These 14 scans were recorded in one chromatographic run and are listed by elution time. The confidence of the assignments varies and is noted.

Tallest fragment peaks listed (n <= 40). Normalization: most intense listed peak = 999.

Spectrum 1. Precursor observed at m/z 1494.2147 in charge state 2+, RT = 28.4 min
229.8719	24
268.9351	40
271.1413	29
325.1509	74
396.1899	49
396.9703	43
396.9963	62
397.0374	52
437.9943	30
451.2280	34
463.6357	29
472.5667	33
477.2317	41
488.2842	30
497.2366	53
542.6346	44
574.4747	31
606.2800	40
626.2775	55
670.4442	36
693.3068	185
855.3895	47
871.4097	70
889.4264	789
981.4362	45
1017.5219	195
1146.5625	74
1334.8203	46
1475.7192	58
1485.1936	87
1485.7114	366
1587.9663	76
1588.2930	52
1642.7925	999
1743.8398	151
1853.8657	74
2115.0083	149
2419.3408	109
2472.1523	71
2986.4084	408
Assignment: QAAAATEQTGSVQTPAAQEEKPVSENSEK at M+1
Probability: 85%
Elemental formula: C122H200N36O51
Calculated mass: 2985.4163 Da
Fragment ions:
  271.1413 b3
  325.1509 b4-NH3
  396.1899 b5-NH3
  477.2317 y4
  497.2366 b6-NH3
  606.2800 y5
  626.2775 b7-NH3
  693.3068 y6
  855.3895 b9-NH3
  871.4097 y8-H2O
  889.4264 y8
  1017.5219 y9
  1146.5625 y10
  1485.1936 parent-NH3++
  1642.7925 y15
  1743.8398 y16
  2115.0083 y20
  2986.4084 parent

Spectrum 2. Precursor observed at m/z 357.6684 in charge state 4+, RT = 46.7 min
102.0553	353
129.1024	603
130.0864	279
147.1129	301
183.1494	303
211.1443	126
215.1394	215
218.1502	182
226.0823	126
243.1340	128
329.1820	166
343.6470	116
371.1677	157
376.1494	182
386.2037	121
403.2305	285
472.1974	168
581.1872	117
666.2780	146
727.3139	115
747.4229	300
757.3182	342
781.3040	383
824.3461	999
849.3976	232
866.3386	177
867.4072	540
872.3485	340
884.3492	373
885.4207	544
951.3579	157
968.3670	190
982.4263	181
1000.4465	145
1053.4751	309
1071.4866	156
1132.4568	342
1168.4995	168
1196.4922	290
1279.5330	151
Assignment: LENADISMLGQAK + a calcium ion in place of two protons (+37.947 Da) (site open)
Probability: 90%
Fragment ions:
  102.0553 Imm-E
  129.1024 y1-H2O
  130.0864 y1-NH3
  147.1129 y1
  215.1394 a2
  218.1502 y2
  243.1340 b2
  329.1820 a3
  386.2037 y4-NH3
  403.2305 y4
  581.1872 b5
  781.3040 b7
  982.4263 y9-H2O
  1000.4465 y9
  1053.4751 y10-H2O
  1071.4866 y10
  1168.4995 y11-NH3

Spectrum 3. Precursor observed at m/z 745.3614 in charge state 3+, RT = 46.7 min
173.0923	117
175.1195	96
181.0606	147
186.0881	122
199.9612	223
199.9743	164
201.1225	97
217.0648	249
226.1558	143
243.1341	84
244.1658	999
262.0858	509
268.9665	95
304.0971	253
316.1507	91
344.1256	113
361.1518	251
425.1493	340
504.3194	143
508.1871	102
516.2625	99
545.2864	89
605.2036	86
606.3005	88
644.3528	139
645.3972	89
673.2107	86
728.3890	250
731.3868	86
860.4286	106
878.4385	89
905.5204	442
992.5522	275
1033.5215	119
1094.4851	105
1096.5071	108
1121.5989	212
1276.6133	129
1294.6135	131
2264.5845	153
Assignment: M(ox)NYTAVDMGIESPHQVTVPK at M+1
Probability: 90%
Elemental formula: C96H153N25O32S2
Calculated mass: 2232.0555 Da
Fragment ions:
  173.0923 internal TA
  201.1225 internal VT
  226.1558 y2-H2O
  243.1341 internal IE
  244.1658 y2
  262.0858 b2
  304.0971 internal DMG
  361.1518 b3-CH4SO
  425.1493 b3
  508.1871 b4-H2O
  905.5204 y8
  992.5522 y9
  1121.5989 y10

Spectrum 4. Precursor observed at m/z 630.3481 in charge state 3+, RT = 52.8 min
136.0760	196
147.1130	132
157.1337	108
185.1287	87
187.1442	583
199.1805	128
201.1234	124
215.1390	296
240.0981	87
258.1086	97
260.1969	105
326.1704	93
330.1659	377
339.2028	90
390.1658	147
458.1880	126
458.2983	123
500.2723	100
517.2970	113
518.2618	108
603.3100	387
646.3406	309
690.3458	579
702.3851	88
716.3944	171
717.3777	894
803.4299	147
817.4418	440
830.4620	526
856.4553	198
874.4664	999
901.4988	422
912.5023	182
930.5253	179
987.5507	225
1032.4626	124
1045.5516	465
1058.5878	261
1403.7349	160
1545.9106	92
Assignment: VGTVKPYEIALAEQELK at M+1
Probability: 90%
Elemental formula: C86H142N20O27
Calculated mass: 1887.0353 Da
Fragment ions:
  136.0760 Imm-Y
  147.1130 y1
  157.1337 internal IA-CO
  185.1287 internal IA
  201.1234 internal TV
  240.0981 internal EQ-H2O
  258.1086 internal EQ
  260.1969 y2
  339.2028 b4-H2O
  390.1658 internal PYE
  458.1880 internal AEQE
  500.2723 y4-NH3
  517.2970 y4
  518.2618 internal KPYE
  646.3406 y5
  717.3777 y6
  830.4620 y7
  856.4553 b8-H2O
  874.4664 b8
  901.4988 y8
  987.5507 b9
  1058.5878 b10
  1403.7349 y12

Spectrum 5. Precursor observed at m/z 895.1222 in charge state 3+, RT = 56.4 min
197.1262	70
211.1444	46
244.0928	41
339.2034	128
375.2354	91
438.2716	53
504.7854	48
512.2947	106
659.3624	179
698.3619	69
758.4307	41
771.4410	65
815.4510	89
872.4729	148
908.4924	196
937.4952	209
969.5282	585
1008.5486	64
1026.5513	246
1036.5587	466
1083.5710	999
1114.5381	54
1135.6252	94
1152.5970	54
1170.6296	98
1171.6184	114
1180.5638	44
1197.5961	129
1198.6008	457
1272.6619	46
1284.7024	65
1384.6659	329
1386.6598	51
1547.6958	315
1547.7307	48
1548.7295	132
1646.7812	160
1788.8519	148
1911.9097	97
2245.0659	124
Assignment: VPLQYGIHQVYGEN(deam)GGPGGVFHSLR at M+1
Probability: 90%
Elemental formula: C122H180N34O35
Calculated mass: 2681.3350 Da
Fragment ions:
  197.1262 b2
  211.1444 internal PL
  339.2034 internal PLQ
  375.2354 y3
  438.2716 b4
  512.2947 y4
  659.3624 y5
  758.4307 y6
  771.4410 b7
  815.4510 y7
  872.4729 y8
  908.4924 b8
  969.5282 y9
  1008.5486 y10-H2O
  1026.5513 y10
  1036.5587 b9
  1083.5710 y11
  1114.5381 y21-NH3++
  1135.6252 b10
  1198.6008 y12
  1384.6659 y14
  1547.7307 y15
  1548.7295 y15 M+1
  1646.7812 y16
  1911.9097 y18
  2245.0659 y21

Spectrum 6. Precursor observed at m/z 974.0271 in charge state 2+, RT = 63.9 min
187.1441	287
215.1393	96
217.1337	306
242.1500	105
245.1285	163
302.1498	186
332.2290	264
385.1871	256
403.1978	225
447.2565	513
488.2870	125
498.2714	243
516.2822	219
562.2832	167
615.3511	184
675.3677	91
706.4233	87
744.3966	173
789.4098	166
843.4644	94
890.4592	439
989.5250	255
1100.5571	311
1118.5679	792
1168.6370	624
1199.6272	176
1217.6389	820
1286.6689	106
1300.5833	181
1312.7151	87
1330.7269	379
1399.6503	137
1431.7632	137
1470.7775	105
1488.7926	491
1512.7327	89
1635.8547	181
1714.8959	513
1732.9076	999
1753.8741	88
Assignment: TLPFGTLVEVTNLDN(deam)GKK
Probability: 98%
Elemental formula: C87H143N21O29
Calculated mass: 1946.0361 Da
Fragment ions:
  187.1441 a2
  215.1393 b2
  217.1337 internal PF-CO
  245.1285 internal PF
  302.1498 internal PFG
  332.2290 y3
  403.1978 internal PFGT
  447.2565 y4
  488.2870 a5
  498.2714 b5-H2O
  516.2822 b5
  562.2832 y5
  615.3511 internal PFGTLV
  675.3677 y6
  789.4098 y7
  890.4592 y8
  989.5250 y9
  1100.5571 y10-H2O
  1118.5679 y10
  1199.6272 y11-H2O
  1217.6389 y11
  1312.7151 y12-H2O
  1330.7269 y12
  1431.7632 y13
  1470.7775 y14-H2O
  1488.7926 y14
  1635.8547 y15
  1714.8959 y16-H2O
  1732.9076 y16

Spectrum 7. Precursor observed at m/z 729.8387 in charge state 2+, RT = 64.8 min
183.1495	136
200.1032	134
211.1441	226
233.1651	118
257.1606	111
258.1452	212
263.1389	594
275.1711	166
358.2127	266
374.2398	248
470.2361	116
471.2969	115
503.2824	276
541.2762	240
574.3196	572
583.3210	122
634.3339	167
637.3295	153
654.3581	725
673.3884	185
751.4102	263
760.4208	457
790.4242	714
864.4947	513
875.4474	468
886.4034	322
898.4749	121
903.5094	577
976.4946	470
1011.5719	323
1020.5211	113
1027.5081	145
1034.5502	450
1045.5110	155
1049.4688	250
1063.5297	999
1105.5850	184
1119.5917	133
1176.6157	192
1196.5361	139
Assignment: IHAADSYQYFPF
Probability: 70%
Fragment ions:
  263.1389 y2
  886.4034 b8
  1049.4688 b9
  1196.5361 b10

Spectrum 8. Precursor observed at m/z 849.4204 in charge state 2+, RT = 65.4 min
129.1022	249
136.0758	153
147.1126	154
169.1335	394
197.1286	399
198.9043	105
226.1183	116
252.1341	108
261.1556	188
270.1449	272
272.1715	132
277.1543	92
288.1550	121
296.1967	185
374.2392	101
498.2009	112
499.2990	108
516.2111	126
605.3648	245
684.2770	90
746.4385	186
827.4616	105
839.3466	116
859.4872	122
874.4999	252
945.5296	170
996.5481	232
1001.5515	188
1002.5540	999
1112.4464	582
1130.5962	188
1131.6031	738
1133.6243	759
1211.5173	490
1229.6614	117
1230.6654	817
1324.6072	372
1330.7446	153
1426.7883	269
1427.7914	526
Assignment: C(pyrocam)ATLSWHSADVLLNK
Probability: 70%
Fragment ions:
  129.1022 y1-H2O
  147.1126 y1
  261.1556 y2
  374.2392 y3
  498.2009 b5-H2O
  516.2111 b5
  684.2770 b6-H2O
  839.3466 b7
  859.4872 y8
  996.5481 y9
  1112.4464 b10
  1211.5173 b11
  1324.6072 b12

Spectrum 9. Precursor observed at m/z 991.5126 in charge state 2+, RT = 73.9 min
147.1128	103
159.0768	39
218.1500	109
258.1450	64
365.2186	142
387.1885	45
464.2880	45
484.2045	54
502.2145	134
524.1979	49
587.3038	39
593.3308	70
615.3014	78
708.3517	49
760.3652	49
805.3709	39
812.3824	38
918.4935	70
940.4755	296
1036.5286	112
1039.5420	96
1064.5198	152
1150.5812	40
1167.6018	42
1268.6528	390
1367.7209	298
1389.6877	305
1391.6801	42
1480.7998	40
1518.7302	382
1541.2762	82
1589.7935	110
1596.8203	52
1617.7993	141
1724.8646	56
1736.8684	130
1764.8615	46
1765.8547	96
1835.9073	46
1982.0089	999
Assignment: unassigned

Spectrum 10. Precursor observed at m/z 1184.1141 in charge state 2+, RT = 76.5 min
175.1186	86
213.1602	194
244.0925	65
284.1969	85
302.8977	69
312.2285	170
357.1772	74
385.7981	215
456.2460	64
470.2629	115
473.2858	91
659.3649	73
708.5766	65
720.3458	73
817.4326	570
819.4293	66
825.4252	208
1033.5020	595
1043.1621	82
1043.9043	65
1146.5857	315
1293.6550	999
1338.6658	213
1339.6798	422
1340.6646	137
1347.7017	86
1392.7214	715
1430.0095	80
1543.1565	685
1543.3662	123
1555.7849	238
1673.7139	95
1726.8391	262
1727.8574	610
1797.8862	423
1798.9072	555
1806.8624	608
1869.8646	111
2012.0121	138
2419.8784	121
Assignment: ILQDVAGNYVFITDSAWALNR at M+1
Probability: 99%
Elemental formula: C108H164N28O32
Calculated mass: 2365.2066 Da
Fragment ions:
  175.1186 y1
  244.0925 internal QD
  357.1772 internal LQD
  456.2460 internal LQDV
  470.2629 b4
  473.2858 y4
  659.3649 y5
  817.4326 y7
  1033.5020 y9
  1146.5857 y10
  1293.6550 y11
  1392.7214 y12
  1555.7849 y13
  1726.8391 y15
  1797.8862 y16

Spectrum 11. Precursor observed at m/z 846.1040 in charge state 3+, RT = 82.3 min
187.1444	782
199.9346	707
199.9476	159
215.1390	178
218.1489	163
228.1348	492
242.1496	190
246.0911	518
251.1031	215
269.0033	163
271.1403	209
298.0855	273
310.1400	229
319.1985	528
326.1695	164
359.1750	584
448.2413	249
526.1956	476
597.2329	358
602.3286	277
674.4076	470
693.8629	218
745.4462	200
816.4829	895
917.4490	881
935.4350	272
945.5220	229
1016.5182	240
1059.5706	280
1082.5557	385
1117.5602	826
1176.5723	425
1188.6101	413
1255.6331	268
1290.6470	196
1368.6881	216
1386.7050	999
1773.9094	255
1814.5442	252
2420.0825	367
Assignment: MNLAWLSGYLPTENEAALLETAK at M+1
Probability: 99%
Elemental formula: C114H179N27O36S
Calculated mass: 2534.2727 Da
Fragment ions:
  218.1489 y2
  246.0911 b2
  319.1985 y3
  359.1750 b3
  448.2413 y4
  674.4076 y6
  693.8629 y13++
  745.4462 y7
  816.4829 y8
  945.5220 y9
  1059.5706 y10
  1188.6101 y11
  1368.6881 y13-H2O
  1386.7050 y13

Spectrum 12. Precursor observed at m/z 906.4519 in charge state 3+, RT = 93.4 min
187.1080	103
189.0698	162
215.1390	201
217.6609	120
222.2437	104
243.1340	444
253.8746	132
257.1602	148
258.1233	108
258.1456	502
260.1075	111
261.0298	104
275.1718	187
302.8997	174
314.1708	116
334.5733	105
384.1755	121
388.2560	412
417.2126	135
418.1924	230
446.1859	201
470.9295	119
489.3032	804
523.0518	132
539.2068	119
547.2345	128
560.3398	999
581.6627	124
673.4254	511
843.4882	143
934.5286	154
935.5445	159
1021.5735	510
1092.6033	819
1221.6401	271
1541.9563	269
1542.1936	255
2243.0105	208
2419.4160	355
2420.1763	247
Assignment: GMAWLDTGTYDGLLEASNFIATIQK at M+2
Probability: 99%
Elemental formula: C122H187N29O39S
Calculated mass: 2714.3262 Da
Fragment ions:
  189.0698 b2
  215.1390 internal TI
  243.1340 internal LE
  257.1602 y2-H2O
  258.1233 internal AW
  258.1456 y2-NH3
  260.1075 b3
  275.1718 y2
  314.1708 internal LEA
  388.2560 y3
  418.1924 a4
  446.1859 b4
  489.3032 y4
  560.3398 y5
  673.4254 y6
  934.5286 y8
  1021.5735 y9
  1092.6033 y10
  1221.6401 y11

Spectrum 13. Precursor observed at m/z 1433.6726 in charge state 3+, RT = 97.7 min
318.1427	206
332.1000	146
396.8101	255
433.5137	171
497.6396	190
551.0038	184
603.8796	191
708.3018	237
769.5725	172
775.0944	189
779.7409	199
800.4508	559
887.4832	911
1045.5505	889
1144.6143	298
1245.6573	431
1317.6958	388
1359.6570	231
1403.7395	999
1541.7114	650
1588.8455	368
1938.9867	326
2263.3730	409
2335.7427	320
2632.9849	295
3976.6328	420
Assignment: YTAIC(cam)DAEQSEGIYDEVGFNEYGVAISATVSASPNETVLK at M+1
Probability: 55%
Fragment ions:
  318.1427 b3-H2O
  800.4508 y7
  887.4832 y8
  1045.5505 y10
  1144.6143 y11
  1245.6573 y12
  1403.7395 y14

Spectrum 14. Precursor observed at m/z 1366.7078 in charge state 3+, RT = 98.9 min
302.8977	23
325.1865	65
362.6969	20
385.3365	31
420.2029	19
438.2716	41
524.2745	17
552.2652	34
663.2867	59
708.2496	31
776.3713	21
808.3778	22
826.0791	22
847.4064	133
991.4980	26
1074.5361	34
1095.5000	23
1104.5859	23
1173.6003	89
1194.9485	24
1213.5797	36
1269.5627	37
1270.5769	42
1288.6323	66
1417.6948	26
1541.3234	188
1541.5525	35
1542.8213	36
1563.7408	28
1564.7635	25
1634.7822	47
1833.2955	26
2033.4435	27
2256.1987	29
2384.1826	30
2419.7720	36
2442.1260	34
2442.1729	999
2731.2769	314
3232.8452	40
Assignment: IGLGISVTSMQLQNVIPPEEVQQAFQDVNIAIQDMNR at M+2
Probability: 45%
Next best: IGLGISVTSMQLQN(deam)VIPPEEVQQAFQDVNIAIQDMNR at M+1 (30%); IGLGISVTSMQ(deam)LQNVIPPEEVQQAFQDVNIAIQDMNR at M+1 (5%); IGLGISVTSMQLQ(deam)NVIPPEEVQQAFQDVNIAIQDMNR at M+1 (5%)
The extra dalton could be deamidation or an isotope peak.
Fragment ions for the first candidate:
  420.2029 y3
  552.2652 internal PPEEV
  663.2867 y5
  776.3713 y6
  847.4064 y7
  1074.5361 y9
  1173.6003 y10
  1288.6323 y11
  1563.7408 y13
  1634.7822 y14
  2442.1729 y21

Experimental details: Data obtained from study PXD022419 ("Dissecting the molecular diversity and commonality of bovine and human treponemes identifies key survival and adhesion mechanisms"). Experimental condition: organism: Treponema phagedenis; material: cell pellet. The protease here was trypsin. The instrument was Q Exactive.